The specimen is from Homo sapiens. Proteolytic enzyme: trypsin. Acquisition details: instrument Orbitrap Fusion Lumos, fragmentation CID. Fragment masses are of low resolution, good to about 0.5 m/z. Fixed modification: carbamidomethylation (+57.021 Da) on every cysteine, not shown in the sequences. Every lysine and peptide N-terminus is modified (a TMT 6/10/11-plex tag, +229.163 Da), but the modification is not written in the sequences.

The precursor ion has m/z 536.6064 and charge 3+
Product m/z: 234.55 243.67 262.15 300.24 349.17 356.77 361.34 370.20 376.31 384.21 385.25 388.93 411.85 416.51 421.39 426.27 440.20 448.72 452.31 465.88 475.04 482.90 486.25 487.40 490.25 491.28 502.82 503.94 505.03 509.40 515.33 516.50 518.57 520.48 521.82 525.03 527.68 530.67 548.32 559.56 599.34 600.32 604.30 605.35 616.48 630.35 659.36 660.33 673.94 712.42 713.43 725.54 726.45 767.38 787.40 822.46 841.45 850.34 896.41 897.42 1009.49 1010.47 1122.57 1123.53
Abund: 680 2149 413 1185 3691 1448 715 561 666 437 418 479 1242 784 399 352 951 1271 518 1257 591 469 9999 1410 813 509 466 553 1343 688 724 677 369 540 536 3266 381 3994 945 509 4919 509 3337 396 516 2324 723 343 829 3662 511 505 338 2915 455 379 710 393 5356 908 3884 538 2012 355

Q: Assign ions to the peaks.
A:
ion	m/z
y2 +SR	262.15
y3 +S	349.17
y4 +H	486.25
y4 2+	243.67
y5 +I	599.34
y5 2+	300.24
y6 +L	712.42
y6 2+	356.77
y7 +E	841.45
y7 2+	421.39
y8 2+ +Y	502.82
b1 +M	361.34
b2 +E	490.25
b3 +N	604.30
b4 +Y	767.38
b5 +E	896.41
b5 2+	448.72
b6 +L	1009.49
b6 2+	505.03
b7 +I	1122.57
b8 2+ +H	630.35
b9 2+ +S	673.94
b5-H2O 2+ or b5-NH3 2+	440.20
p-H2O 3+	530.67
y4 isotope	487.40
y5 isotope	600.32
b3 isotope	605.35
y6 isotope	713.43
b5 isotope	897.42
b6 isotope	1010.47
b7 isotope	1123.53

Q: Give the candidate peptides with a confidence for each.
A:
1. MENYELIHSSR 0.99

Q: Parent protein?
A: Nischarin (NISCH, Q9Y2I1), residues 1304 to 1314.

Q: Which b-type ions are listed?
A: b1, b2, b3, b4, b5, b6, b7, b8 and b9.